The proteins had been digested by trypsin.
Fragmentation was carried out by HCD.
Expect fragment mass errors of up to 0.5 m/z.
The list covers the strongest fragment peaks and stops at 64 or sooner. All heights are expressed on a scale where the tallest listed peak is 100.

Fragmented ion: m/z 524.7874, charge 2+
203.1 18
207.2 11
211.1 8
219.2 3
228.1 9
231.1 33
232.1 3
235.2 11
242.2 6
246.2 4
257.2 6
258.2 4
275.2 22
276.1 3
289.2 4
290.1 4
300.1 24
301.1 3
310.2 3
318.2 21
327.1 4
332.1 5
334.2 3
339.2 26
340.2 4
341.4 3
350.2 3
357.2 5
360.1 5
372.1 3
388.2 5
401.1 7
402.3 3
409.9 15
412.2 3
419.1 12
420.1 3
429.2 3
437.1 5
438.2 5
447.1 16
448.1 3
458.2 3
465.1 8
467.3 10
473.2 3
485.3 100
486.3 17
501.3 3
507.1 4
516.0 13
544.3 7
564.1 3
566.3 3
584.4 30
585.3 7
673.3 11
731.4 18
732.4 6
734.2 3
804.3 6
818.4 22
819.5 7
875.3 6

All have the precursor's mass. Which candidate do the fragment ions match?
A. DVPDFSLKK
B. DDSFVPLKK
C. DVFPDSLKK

B, which is DDSFVPLKK. How many b and y ions does each candidate match? 3 for A, 12 for B and 3 for C.

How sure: confident
Annotated peaks:
* 275.2 = y2+
* 388.2 = y3+
* 485.3 = y4+
* 584.4 = y5+
* 731.4 = y6+
* 818.4 = y7+
* 409.9 = y7++
* 231.1 = b2+
* 318.2 = b3+
* 465.1 = b4+
* 564.1 = b5+
* 257.2 = y2-H2O+
* 300.1 = b3-H2O+
* 447.1 = b4-H2O+
* 203.1 = a2+
* 290.1 = a3+
* 437.1 = a4+
* 467.3 = y8++ or y4-H2O+
* 516.0 = prec-H2O++
* 448.1 = b4-H2O+ isotope
* 486.3 = y4+ isotope
* 585.3 = y5+ isotope
* 732.4 = y6+ isotope
* 819.5 = y7+ isotope